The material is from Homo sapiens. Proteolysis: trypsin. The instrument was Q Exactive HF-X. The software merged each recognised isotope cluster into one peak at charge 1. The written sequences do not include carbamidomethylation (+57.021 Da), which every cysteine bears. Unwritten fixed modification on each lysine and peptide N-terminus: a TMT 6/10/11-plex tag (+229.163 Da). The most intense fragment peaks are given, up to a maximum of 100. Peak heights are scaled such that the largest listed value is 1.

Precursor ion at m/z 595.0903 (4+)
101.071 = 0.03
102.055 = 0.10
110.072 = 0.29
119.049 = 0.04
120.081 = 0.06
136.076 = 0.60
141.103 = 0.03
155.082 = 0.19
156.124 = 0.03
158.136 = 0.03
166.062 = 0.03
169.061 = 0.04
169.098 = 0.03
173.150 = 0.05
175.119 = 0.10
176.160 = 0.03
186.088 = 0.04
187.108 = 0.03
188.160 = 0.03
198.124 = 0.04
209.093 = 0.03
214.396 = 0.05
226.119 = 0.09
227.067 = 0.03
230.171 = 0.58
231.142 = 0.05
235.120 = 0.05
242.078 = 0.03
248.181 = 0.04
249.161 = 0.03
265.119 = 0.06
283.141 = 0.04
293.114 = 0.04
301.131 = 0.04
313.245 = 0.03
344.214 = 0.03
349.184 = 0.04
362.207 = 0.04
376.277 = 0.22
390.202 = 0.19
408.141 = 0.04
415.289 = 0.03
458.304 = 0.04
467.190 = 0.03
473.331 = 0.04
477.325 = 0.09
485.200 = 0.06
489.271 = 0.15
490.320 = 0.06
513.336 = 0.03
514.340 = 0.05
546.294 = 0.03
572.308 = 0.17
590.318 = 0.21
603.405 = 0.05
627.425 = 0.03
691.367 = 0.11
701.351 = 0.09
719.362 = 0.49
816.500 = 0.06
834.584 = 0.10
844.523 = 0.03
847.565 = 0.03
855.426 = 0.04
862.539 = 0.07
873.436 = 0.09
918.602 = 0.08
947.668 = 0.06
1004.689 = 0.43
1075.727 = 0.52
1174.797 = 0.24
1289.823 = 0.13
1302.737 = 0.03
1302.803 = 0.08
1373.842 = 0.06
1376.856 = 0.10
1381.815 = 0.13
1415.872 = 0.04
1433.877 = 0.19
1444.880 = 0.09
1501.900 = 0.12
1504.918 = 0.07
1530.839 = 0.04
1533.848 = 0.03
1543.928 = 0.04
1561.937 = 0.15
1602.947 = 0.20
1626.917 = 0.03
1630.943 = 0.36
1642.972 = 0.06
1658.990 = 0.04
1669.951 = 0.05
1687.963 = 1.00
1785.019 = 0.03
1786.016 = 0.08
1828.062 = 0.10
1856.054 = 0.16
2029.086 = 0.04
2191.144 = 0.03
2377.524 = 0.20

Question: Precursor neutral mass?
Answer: 2376.332 Da, where the mass equals 4 times (m/z − 1.00728).

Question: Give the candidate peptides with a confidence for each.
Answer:
- CVTEPGAGSDVAGIKTK: 99%

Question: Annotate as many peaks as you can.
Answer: y1 (376.277), y2 (477.325), y3 (834.584), y4 (947.668), y5 (1004.689), y6 (1075.727), y7 (1174.797), y8 (1289.823), y9 (1376.856), y10 (1433.877), y11 (1504.918), y12 (1561.937), y13 (1658.990), b1 (390.202), b2 (489.271), b3 (590.318), b4 (719.362), b6 (873.436), y10-H2O (1415.872), y12-H2O (1543.928), b3-H2O (572.308), b4-H2O (701.351), b6-H2O (855.426), a1 (362.207), a4 (691.367), GAG internal (186.088), PGA internal (226.119), PGAG internal (283.141), PGAGSD internal (485.200), E immonium (102.055), whole tag (230.171)

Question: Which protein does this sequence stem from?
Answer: Medium-chain specific acyl-CoA dehydrogenase, mitochondrial (ACADM, P11310), residues 159 to 175.

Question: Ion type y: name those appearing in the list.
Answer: y1, y2, y3, y4, y5, y6, y7, y8, y9, y10, y11, y12 and y13.

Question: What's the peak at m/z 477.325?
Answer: m/z 477.325 is labelled y2, which refers to the last 2 residues (TK), charge 1+.

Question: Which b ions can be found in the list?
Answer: b1, b2, b3, b4 and b6.